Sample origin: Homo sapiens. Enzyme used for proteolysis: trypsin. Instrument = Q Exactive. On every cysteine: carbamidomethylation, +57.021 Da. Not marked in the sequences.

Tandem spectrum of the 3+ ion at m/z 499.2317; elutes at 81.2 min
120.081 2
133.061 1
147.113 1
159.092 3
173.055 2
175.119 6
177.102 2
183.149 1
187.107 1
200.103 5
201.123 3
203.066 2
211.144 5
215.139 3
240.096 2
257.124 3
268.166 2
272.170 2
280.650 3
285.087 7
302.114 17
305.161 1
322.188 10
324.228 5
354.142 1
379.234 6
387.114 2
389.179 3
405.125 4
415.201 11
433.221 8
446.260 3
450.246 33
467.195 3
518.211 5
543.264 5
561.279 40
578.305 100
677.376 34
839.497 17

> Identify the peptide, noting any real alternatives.
WDISDSDVQQFR, confident

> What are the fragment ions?
Imm-F: 120.081
Imm-W: 159.092
y(1): 175.119
internal-IS: 201.123
internal-SD: 203.066
internal-QQ: 257.124
b(2): 302.114
y(2)-NH3: 305.161
y(2): 322.188
internal-SDSD: 405.125
b(3): 415.201
y(3)-NH3: 433.221
y(3): 450.246
y(4)-NH3: 561.279
y(4): 578.305
y(5): 677.376

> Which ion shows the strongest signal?
That peak, m/z 578.305, is y(4): the last 4 residues (QQFR), charge 1+.

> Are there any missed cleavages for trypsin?
There are none.

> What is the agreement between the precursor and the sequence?
The deviation from the calculated m/z of 499.2319 is -0.4 ppm.

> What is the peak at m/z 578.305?
For m/z 578.305, the assignment is y(4): the last 4 residues (QQFR), charge 1+.